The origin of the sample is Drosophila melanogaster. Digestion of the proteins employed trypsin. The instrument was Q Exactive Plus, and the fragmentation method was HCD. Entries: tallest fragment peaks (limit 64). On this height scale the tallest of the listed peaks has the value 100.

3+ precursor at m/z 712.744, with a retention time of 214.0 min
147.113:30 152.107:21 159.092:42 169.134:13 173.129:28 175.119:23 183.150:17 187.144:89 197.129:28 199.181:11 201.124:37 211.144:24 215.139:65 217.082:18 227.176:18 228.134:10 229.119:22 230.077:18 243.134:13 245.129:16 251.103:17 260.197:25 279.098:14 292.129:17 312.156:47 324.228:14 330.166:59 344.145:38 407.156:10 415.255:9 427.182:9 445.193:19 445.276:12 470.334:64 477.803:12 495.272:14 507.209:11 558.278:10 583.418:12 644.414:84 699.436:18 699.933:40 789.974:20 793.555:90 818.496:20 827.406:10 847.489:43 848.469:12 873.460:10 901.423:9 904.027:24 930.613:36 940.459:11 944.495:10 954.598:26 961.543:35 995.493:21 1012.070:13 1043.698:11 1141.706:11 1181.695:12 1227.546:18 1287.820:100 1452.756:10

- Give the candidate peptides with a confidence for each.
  {"LTDLDYQPFLHPLLPLLK": "99%"}

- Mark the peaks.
  147.113 (y1), 183.150 (internal PL-CO), 187.144 (y3 2+), 197.129 (b2-H2O), 199.181 (internal LL-CO), 201.124 (internal DL-CO), 211.144 (internal PL), 215.139 (b2), 217.082 (internal TD), 227.176 (internal LL), 229.119 (internal DL), 245.129 (internal PF), 251.103 (internal DY-CO), 260.197 (y2), 279.098 (internal DY), 292.129 (internal YQ), 312.156 (b3-H2O), 324.228 (internal PLL), 330.166 (b3), 344.145 (internal DLD), 407.156 (internal DYQ), 445.193 (internal TDLD), 470.334 (y4), 495.272 (internal PFLH), 507.209 (internal DLDY), 558.278 (b5), 583.418 (y5), 644.414 (y11 2+), 699.933 (y12-NH3 2+), 789.974 (y13 2+), 793.555 (y7), 847.489 (y14 2+), 873.460 (b15-H2O 2+), 904.027 (y15 2+), 930.613 (y8), 961.543 (y16 2+), 1012.070 (y17 2+), 1043.698 (y9), 1287.820 (y11)

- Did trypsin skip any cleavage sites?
  None were missed.